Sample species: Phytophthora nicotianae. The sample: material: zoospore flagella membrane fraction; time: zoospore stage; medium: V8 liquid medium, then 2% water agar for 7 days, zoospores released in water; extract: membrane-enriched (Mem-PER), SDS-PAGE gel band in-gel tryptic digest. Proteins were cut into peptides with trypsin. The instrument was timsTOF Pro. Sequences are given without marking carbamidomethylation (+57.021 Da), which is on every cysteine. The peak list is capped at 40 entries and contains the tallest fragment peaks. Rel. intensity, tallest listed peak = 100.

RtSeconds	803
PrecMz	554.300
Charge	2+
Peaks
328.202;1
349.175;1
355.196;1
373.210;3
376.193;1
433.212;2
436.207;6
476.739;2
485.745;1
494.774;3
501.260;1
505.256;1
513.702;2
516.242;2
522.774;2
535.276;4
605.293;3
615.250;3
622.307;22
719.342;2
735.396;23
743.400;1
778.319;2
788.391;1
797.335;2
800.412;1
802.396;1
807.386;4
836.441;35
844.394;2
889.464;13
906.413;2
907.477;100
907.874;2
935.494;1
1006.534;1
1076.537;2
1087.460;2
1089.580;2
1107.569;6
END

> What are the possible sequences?
TVATLSVSSDK
Conf.: 99%

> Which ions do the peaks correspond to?
349.175,y3
436.207,y4
535.276,y5
622.307,y6
735.396,y7
836.441,y8
907.477,y9
373.210,b4
889.464,y9-H2O
494.774,y10-H2O²⁺
355.196,b4-H2O

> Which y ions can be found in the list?
y3, y4, y5, y6, y7, y8 and y9.

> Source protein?
Uncharacterized protein (AM587_10008044, A0A0W8BV22), residues 379 to 389 (not unique: other genes encoding it, 4).

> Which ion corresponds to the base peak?
Peak at m/z 907.477, assigned y9: the last 9 residues (ATLSVSSDK), charge 1+.